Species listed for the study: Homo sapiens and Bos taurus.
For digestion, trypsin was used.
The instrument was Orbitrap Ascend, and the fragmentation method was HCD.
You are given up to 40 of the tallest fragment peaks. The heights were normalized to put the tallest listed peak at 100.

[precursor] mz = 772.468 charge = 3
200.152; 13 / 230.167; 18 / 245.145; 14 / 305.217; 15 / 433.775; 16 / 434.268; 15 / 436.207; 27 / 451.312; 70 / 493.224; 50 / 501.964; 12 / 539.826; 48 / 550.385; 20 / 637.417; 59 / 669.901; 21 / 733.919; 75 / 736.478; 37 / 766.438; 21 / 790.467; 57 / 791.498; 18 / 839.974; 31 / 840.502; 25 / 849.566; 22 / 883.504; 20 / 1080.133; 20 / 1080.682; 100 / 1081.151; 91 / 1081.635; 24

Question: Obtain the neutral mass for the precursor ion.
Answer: 2314.382 Da, the result of (m/z minus 1.00728) times 3.

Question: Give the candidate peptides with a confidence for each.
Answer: [+304.2071]-EK[+304.2071]PDIFQLVSVK[+304.2071]
Reliability: very strong, 99%

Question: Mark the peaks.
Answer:
mz,ion
733.92,b7++
451.31,y1
637.42,y3
790.47,b8++
539.83,b4++
736.48,y4
849.57,y5
669.90,b6++
550.39,y2
883.50,b10++
433.78,b2++

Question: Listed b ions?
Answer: b2, b4, b6, b7, b8 and b10.